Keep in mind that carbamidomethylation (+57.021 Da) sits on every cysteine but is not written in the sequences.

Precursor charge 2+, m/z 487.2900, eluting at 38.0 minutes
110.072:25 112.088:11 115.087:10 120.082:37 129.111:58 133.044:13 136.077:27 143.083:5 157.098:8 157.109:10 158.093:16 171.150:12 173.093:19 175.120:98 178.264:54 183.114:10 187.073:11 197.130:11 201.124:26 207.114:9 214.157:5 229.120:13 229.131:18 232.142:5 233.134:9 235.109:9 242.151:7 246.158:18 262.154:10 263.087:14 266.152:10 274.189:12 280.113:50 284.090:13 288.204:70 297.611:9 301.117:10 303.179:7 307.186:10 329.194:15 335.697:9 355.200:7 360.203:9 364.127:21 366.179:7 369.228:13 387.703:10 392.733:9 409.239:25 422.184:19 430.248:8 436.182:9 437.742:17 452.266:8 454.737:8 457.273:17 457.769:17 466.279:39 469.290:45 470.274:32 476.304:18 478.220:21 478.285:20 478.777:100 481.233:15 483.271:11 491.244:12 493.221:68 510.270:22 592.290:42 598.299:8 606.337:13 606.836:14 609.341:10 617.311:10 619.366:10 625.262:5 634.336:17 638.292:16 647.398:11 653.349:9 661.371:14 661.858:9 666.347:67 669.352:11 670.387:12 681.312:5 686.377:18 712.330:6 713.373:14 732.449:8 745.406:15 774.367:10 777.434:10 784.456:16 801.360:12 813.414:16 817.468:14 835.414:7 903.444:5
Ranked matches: {"RRPFEIR": 0.90}
Elemental formula: C43H72N16O10
Monoisotopic mass: 972.5617 Da
Error: +3.8 ppm
Share of listed intensity explained: 24%
Backbone bonds with an ion: 4 of 6
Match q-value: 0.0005
Protein: Leucyl/phenylalanyl-tRNA--protein transferase (aat, Q2K927)
Protein positions: 64-70
Organism: Rhizobium etli
Precursor neutral mass: 972.565 Da
Order taken from the database: P3-E5
Assigned peaks: imm(R-NH3) 112.088, imm(F) 120.082, y1-H2O 157.109, y1-NH3 158.093, y1 175.120, y2 288.204, y6++ 409.239, parent-H2O++ 478.285, parent-NH3++ 478.777, y5 661.371, b5-NH3 669.352, b5 686.377, y6 817.468

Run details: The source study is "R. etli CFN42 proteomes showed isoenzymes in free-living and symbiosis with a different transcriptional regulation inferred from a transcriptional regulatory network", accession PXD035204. Derived from Rhizobium etli CFN 42. Recorded for this sample: strain: CFN42; material: bacteroids from root nodules; setting: symbiosis with Phaseolus vulgaris; time: 18 days post-inoculation. Digestion: trypsin. Acquired on LTQ with HCD.